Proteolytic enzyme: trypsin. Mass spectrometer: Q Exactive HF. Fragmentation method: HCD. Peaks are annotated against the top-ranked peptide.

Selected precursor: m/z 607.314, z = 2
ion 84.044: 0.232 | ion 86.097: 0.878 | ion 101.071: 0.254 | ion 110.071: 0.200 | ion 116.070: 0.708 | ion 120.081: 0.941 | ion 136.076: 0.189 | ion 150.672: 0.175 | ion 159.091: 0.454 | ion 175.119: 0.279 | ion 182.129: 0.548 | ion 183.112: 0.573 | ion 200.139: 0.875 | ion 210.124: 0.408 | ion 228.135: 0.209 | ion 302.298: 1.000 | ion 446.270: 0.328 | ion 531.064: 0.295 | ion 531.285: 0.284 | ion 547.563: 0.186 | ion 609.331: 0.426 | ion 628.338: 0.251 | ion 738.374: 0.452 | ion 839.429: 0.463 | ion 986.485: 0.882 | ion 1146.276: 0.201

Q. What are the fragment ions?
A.
175.119,y1
446.270,y4
609.331,y5
738.374,y6
839.429,y7
986.485,y8
228.135,b2
210.124,b2-18
101.071,a1
200.139,a2
84.044,imm. E-18
86.097,imm. L/I
120.081,imm. F
136.076,imm. Y

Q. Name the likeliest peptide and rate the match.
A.
1. QVFTEYSALR (prob. 99%)

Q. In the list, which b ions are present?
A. b2.

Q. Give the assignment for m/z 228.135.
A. m/z 228.135 corresponds to b2, i.e. the first 2 residues (QV), charge 1+.

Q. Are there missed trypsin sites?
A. Missed cleavages: none.

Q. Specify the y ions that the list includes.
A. y1, y4, y5, y6, y7 and y8.